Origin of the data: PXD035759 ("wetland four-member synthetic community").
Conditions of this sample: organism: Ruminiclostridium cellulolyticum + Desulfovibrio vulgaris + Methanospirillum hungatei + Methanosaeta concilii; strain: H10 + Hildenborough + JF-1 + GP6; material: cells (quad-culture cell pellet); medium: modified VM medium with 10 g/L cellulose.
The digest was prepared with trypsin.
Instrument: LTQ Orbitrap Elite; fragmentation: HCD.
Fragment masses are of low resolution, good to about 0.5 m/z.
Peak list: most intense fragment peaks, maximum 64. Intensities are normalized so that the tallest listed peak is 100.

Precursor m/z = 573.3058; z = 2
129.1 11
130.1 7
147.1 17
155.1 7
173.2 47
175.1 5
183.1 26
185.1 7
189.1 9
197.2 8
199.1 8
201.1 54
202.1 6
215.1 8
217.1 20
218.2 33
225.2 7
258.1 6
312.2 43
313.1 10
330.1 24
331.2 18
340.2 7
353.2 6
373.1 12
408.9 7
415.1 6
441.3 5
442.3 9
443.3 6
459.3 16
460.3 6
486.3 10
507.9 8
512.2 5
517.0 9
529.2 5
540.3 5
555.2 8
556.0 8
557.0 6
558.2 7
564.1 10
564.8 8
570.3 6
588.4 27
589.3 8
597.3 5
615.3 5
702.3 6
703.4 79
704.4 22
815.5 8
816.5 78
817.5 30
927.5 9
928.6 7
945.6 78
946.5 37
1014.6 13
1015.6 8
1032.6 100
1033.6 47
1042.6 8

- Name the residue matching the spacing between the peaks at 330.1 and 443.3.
  For a gap of 113.2, the match is leucine or isoleucine (L/I), with residue mass 113.1.

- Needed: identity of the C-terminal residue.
  That is lysine (K).

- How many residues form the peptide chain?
  Its length is 10 residues.

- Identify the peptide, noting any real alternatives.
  {"LSELDEQIAK": "99%"}

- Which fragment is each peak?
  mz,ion
129.1,y1-H2O
147.1,y1
173.2,a2
183.1,b2-H2O
201.1,b2
218.2,y2
312.2,b3-H2O
330.1,b3
408.9,y7²⁺
441.3,y4-H2O
442.3,y4-NH3
443.3,b4
459.3,y4
460.3,y4 isotope
507.9,y9-H2O²⁺
517.0,y9²⁺
540.3,b5-H2O
570.3,y5-H2O
588.4,y5
589.3,y5 isotope
703.4,y6
704.4,y6 isotope
815.5,b7
816.5,y7
817.5,y7 isotope
927.5,y8-H2O
945.6,y8
946.5,y8 isotope
1014.6,y9-H2O
1015.6,y9-H2O isotope
1032.6,y9
1033.6,y9 isotope

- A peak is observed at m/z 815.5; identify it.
  The ion b7 gives the peak at m/z 815.5; it corresponds to the first 7 residues (LSELDEQ), charge 1+.

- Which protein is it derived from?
  AAA ATPase central domain protein (Ccel_1499, B8I225, Ruminiclostridium cellulolyticum), residues 91 to 100.

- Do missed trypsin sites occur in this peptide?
  Zero missed sites.